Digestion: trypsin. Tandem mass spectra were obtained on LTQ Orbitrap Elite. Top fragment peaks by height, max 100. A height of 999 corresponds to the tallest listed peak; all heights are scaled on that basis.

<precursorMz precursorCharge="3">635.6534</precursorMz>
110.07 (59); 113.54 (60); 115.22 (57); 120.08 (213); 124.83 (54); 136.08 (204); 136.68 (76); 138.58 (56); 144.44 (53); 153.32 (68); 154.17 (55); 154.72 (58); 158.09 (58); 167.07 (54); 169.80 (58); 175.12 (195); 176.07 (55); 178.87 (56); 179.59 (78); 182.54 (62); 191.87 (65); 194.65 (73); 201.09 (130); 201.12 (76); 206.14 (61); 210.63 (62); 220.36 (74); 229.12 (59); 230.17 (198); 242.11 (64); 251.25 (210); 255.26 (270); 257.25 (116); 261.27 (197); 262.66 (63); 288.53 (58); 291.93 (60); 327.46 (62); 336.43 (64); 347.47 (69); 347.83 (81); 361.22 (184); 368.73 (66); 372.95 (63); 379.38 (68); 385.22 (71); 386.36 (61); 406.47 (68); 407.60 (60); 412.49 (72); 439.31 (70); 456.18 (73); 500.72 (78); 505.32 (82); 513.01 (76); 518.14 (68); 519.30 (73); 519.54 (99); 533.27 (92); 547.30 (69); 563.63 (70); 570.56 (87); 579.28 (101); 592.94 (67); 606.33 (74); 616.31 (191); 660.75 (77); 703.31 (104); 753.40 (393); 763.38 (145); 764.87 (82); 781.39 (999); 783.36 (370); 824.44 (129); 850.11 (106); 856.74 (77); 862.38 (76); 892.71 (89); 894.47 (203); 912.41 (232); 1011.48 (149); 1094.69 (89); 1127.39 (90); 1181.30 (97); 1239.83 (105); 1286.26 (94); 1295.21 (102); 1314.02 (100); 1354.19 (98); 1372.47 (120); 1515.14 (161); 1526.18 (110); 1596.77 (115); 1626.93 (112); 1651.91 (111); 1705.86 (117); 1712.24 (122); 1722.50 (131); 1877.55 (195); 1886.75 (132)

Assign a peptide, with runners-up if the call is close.
[TMT6plex]-TDTSFIVESYGDSVR
Est. probability: 0.99

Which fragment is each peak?
y1 175.12, y3 361.22, y5 533.27, y7 783.36, y8 912.41, y9 1011.48, b3 547.30, b5 781.39, b6 894.47, y1-NH3 158.09, b4-H2O 616.31, b5-H2O 763.38, a3 519.30, a5 753.40, imm F 120.08, imm Y 136.08, tag ion 230.17

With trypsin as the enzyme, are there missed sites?
Zero.

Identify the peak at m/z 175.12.
mz=175.12; ion=y1; description=the last residue (R), charge 1+